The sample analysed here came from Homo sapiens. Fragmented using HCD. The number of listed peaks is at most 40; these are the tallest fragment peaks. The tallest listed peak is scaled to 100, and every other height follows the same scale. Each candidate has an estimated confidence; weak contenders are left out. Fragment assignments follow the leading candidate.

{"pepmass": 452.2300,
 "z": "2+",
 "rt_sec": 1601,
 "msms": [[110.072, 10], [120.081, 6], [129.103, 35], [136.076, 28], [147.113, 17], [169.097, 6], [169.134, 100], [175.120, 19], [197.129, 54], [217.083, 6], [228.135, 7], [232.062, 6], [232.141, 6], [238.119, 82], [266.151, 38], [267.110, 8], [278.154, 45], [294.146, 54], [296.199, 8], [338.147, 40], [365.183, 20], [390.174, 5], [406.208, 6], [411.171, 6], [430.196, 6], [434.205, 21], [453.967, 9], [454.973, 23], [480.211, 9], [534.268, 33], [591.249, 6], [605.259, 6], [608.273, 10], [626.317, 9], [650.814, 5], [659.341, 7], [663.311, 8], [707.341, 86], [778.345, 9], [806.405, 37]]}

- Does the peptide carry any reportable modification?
  Yes. Present: oxidation on M7.

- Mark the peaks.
  147.113 -> y1 +K; 294.146 -> y2 +M[Oxidation]; 480.211 -> y4 +AD; 608.273 -> y5 +Q; 707.341 -> y6 +V; 806.405 -> y7 +V; 197.129 -> b2 +PV; 296.199 -> b3 +V; 129.103 -> y1-H2O; 591.249 -> y5-NH3; 169.134 -> a2; 228.135 -> int. VQ

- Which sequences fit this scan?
  PVVQADM[Oxidation]K, probability 90%